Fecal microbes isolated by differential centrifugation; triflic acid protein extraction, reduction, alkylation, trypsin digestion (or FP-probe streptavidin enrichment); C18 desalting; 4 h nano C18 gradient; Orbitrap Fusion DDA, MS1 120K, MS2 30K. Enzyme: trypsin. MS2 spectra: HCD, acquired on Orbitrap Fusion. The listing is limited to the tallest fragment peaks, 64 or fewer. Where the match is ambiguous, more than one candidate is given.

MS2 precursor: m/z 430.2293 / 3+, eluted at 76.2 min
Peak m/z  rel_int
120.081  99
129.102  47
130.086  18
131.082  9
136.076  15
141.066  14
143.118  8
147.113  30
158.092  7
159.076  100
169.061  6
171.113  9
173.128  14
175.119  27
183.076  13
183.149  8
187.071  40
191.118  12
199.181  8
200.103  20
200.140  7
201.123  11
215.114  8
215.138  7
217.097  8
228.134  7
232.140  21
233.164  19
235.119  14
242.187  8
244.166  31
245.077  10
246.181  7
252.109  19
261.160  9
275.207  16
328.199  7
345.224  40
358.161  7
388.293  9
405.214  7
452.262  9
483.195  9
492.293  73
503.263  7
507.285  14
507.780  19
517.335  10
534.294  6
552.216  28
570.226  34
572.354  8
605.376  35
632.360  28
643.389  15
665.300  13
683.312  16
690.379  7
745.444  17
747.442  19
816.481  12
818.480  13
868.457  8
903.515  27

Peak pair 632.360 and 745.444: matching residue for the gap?
The observed gap, 113.084, agrees with the residue mass of leucine or isoleucine (L/I), 113.084.

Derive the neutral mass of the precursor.
1287.666 Da = 3 × (m/z − 1.00728).

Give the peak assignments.
147.113,y1
275.207,y2
388.293,y3
517.335,y4
632.360,y5
745.444,y6
816.481,y7
903.515,y8
452.262,y8++
187.071,b2
129.102,y1-H2O
130.086,y1-NH3
507.285,y9-H2O++
507.780,y9-NH3++
169.061,b2-H2O
159.076,a2
358.161,LDE internal

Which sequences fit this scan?
DAAQSALDELKK
Conf.: 99%
Probable co-eluting peptide: HNSSGSILFLGR/3 at m/z 429.90, with y1 175.119, y2 232.140, b2 252.109, y3 345.224, b5 483.195, y4 492.293, b6 570.226, y5 605.376, b7 683.312